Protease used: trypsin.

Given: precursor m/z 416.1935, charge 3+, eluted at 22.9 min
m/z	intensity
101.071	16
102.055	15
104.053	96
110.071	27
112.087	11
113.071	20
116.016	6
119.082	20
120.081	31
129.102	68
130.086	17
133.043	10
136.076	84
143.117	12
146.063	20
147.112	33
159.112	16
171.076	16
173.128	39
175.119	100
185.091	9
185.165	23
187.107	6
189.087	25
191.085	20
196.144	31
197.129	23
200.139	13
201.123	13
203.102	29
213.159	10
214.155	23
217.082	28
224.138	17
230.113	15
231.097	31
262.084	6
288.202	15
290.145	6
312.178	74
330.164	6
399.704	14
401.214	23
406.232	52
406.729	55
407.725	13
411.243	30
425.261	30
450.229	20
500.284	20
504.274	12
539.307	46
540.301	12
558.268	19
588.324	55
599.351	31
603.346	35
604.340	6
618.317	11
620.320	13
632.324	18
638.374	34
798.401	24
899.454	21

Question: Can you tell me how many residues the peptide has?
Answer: It contains 10 residues.

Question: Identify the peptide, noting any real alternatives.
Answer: MSETC[Carbamidomethyl]VQVHR 0.99

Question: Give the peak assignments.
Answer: 175.119: y(1), 312.178: y(2), 411.243: y(3), 539.307: y(4), 638.374: y(5), 798.401: y(6), 399.704: y(6)²⁺, 899.454: y(7), 450.229: y(7)²⁺, 558.268: y(9)²⁺, 191.085: a(2), 101.071: imm. Q, 102.055: imm. E, 104.053: imm. M, 110.071: imm. H, 112.087: imm. R-NH3, 133.043: imm. C(cam)